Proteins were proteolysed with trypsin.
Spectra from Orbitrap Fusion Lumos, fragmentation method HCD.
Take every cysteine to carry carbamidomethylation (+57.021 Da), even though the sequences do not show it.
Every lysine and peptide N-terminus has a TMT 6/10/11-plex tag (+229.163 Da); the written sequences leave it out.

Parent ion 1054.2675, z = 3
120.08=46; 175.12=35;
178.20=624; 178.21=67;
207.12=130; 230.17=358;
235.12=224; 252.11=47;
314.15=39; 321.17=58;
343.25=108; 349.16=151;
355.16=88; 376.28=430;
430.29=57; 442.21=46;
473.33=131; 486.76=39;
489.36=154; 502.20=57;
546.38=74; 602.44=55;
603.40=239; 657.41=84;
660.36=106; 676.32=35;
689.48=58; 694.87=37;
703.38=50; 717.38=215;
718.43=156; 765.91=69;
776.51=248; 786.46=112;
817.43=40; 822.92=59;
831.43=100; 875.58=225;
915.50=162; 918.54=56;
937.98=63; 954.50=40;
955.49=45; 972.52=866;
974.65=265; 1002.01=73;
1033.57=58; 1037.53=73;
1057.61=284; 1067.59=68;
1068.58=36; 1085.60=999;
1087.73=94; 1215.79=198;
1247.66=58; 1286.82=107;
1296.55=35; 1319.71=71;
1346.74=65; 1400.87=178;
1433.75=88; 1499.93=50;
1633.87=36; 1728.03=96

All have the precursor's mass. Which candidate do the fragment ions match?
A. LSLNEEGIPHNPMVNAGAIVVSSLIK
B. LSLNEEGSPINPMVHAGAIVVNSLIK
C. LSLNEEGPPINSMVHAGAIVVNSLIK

The answer is LSLNEEGIPHNPMVNAGAIVVSSLIK, option A. Match counts for b and y ions: 29 for A, 10 for B and 10 for C.

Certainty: firm, 99%
Assigned peaks: 376.28 = y1, 489.36 = y2, 602.44 = y3, 689.48 = y4, 776.51 = y5, 875.58 = y6, 974.65 = y7, 1087.73 = y8, 1215.79 = y10, 1286.82 = y11, 1400.87 = y12, 1499.93 = y13, 1728.03 = y15, 343.25 = b1, 430.29 = b2, 657.41 = b4, 786.46 = b5, 915.50 = b6, 972.52 = b7, 1085.60 = b8, 1319.71 = b10, 660.36 = b10(2+), 1433.75 = b11, 717.38 = b11(2+), 765.91 = b12(2+), 831.43 = b13(2+), 937.98 = b15(2+), 1002.01 = b17(2+), 1037.53 = b18(2+), 954.50 = b7-18, 955.49 = b7-17, 1067.59 = b8-18, 1068.58 = b8-17, 822.92 = b13-17(2+), 1057.61 = a8, 207.12 = int(PH-28), 235.12 = int(PH), 252.11 = int(HN), 314.15 = int(NAGA), 349.16 = int(PHN), 442.21 = int(NPMV), 676.32 = int(PHNPMV), 230.17 = whole tag